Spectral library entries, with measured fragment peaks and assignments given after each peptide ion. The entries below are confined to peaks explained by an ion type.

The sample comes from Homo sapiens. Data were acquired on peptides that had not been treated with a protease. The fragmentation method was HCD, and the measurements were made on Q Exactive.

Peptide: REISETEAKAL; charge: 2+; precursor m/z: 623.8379
86.097 572 immonium L/I
102.055 178 immonium E
132.102 314 y1
203.139 109 y2
331.236 154 y3
402.272 117 y4
415.711 83 y8-H2O 2+
531.320 122 y5
549.283 449 b10-H2O 2+
558.289 841 b10 2+
614.838 158 precursor-H2O 2+
615.315 298 b5
845.398 514 b7
888.445 122 a8
916.436 999 b8
1044.525 185 b9
Assignment confidence: almost certain

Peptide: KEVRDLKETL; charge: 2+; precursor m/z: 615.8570
86.097 898 immonium L/I
102.055 133 immonium E
132.102 641 y1
201.124 140 int. EV-CO
215.140 134 y2-H2O
229.119 123 int. EV
231.098 186 int. ET
233.150 657 y2
240.134 290 b2-H2O
258.145 182 b2
435.266 231 b7 2+
487.288 112 y8 2+
490.782 453 b8-H2O 2+
499.786 696 b8 2+
513.316 157 b4
541.309 273 b9-H2O 2+
550.312 999 b9 2+
603.372 120 y5
606.857 726 precursor-H2O 2+
628.338 319 b5
741.426 205 b6
869.521 510 b7
973.567 199 y8
998.562 408 b8
Assignment confidence: almost certain

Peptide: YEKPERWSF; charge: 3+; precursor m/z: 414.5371
102.055 66 immonium E
120.081 374 immonium F
136.076 999 immonium Y
166.086 175 y1
265.118 112 a2
293.113 46 b2
411.200 123 y6 2+
439.192 104 y3
475.247 83 y7 2+
530.763 148 y8-H2O 2+
539.768 77 y8 2+
656.315 42 int. PERWS
821.393 484 y6
Assignment confidence: almost certain